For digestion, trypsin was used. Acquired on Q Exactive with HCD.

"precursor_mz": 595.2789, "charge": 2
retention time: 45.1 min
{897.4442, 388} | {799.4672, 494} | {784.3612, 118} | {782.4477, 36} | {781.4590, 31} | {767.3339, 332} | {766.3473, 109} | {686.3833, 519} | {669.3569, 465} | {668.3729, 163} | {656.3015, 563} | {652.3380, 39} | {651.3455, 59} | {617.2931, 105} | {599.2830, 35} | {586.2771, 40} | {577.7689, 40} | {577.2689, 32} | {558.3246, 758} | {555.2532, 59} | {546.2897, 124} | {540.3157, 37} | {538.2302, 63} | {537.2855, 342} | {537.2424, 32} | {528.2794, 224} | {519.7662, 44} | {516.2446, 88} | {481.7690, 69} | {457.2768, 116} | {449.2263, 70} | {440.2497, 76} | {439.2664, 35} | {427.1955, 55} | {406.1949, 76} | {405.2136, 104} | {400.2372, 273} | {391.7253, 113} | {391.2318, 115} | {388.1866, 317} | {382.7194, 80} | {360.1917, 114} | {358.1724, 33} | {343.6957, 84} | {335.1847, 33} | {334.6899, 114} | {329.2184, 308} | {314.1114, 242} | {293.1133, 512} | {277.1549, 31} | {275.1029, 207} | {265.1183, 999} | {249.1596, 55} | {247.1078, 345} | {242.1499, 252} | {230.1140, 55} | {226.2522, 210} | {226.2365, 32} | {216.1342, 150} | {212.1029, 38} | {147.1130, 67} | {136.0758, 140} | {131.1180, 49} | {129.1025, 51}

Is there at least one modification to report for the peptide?
Yes, it is modified: phosphorylation on S8.

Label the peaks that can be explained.
147.1130 = y1 +K, 314.1114 = y2 +S[Phospho], 427.1955 = y3 +I, 555.2532 = y4 +Q, 656.3015 = y5 +T, 784.3612 = y6 +Q, 897.4442 = y7 +L, 449.2263 = y7^2+, 293.1133 = b2 +EY, 406.1949 = b3 +L, 129.1025 = y1-H2O, 216.1342 = y2-H3PO4, 329.2184 = y3-H3PO4, 457.2768 = y4-H3PO4, 537.2424 = y4-H2O, 538.2302 = y4-NH3, 558.3246 = y5-H3PO4, 686.3833 = y6-H3PO4, 766.3473 = y6-H2O, 767.3339 = y6-NH3, 343.6957 = y6-H3PO4^2+, 799.4672 = y7-H3PO4, 400.2372 = y7-H3PO4^2+, 481.7690 = y8-H3PO4^2+, 275.1029 = b2-H2O, 388.1866 = b3-H2O, 516.2446 = b4-H2O, 617.2931 = b5-H2O, 265.1183 = a2, 546.2897 = p-H3PO4^2+, 586.2771 = p-H2O^2+, 212.1029 = int(QT-H2O), 230.1140 = int(QT), 242.1499 = int(LQ), 249.1596 = int(YL-CO), 277.1549 = int(YL), 358.1724 = int(QTQ), 405.2136 = int(YLQ), 136.0758 = Imm-Y

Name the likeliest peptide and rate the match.
EYLQTQIS[Phospho]K - very strong, 99%

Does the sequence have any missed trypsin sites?
It has none.

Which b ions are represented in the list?
b2 and b3.

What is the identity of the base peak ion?
That's a2 at m/z 265.1183, in other words the first 2 residues (EY), charge 1+, minus CO.

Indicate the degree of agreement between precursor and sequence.
The mass error is +0.4 ppm, as the calculated m/z is 595.2787.